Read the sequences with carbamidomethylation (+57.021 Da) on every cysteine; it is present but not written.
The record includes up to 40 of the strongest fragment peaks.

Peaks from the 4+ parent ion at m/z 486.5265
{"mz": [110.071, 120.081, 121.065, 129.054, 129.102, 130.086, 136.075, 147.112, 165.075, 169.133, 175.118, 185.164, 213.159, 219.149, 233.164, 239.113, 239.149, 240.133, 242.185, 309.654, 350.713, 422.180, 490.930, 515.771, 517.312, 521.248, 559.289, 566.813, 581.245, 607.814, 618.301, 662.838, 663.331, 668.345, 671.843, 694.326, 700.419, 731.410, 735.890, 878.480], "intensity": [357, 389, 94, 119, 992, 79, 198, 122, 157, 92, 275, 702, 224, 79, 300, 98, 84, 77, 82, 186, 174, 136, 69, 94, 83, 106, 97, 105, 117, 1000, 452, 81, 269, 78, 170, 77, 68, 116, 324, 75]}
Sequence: IVFIKQPSSQDALQGRR, secure
Backbone bonds with an ion: 9 of 16; Source protein: Inactive tyrosine-protein kinase 7 (PTK7, Q13308); Location: 32-48; Protein's organism: Homo sapiens
Fragment annotation: 120.081 F immonium; 130.086 y3³⁺; 175.118 y1; 185.164 a2; 213.159 b2; 242.185 int(IK); 350.713 y6²⁺; 490.930 y13³⁺; 515.771 y9²⁺; 517.312 int(FIKQ); 559.289 y10²⁺; 607.814 y11²⁺; 662.838 y12-H2O²⁺; 663.331 y12-NH3²⁺; 671.843 y12²⁺; 700.419 y6; 735.890 y13²⁺

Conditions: The sample analysed here came from Homo sapiens. Sample details: material: urine; clinical group: healthy; extract: protein fraction (ultrafiltration retentate, digested); fraction: fraction 7-9; method: LC-MS/MS, Q Exactive. Tandem mass spectra were obtained by HCD.